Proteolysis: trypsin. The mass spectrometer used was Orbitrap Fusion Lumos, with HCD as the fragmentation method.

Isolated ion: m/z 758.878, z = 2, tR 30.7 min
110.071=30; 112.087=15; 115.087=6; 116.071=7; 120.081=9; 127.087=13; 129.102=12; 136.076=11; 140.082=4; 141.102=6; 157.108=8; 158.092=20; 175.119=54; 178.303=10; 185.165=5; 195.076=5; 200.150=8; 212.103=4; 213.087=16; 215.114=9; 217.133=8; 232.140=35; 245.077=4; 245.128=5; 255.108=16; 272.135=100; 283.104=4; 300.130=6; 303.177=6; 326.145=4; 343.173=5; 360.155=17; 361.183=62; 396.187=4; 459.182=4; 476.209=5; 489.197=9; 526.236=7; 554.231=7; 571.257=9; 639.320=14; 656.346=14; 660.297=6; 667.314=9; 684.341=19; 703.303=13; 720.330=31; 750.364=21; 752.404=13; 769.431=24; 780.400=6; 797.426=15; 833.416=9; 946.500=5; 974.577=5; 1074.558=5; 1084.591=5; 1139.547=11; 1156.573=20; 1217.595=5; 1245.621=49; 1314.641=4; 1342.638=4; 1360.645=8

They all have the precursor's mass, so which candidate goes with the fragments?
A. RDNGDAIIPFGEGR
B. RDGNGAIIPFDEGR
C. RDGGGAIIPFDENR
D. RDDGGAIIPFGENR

B
The b and y ions that match come to 9 for A, 16 for B, 6 for C and 6 for D.

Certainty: 99%
Peaks accounted for: [(272.135, "b2"), (361.183, "y3"), (175.119, "y1"), (1245.621, "y12"), (232.140, "y2"), (720.330, "y6"), (769.431, "a8"), (750.364, "parent-NH3^2+"), (1156.573, "b11"), (158.092, "y1-NH3"), (684.341, "b7"), (360.155, "internal PFD"), (255.108, "b2-NH3"), (797.426, "b8"), (112.087, "imm(R-NH3)"), (656.346, "a7"), (703.303, "y6-NH3"), (1139.547, "b11-NH3"), (120.081, "imm(F)"), (833.416, "y7"), (489.197, "internal PFDE"), (571.257, "b6"), (215.114, "y2-NH3"), (667.314, "b7-NH3"), (1360.645, "y13"), (217.133, "internal PF-CO"), (157.108, "y1-H2O"), (554.231, "b6-NH3"), (780.400, "b8-NH3"), (300.130, "internal GNGA"), (1074.558, "y10"), (946.500, "y8"), (476.209, "y4"), (245.128, "internal PF"), (343.173, "y3-H2O"), (1342.638, "b13"), (459.182, "y4-NH3"), (1314.641, "a13"), (245.077, "internal DE")]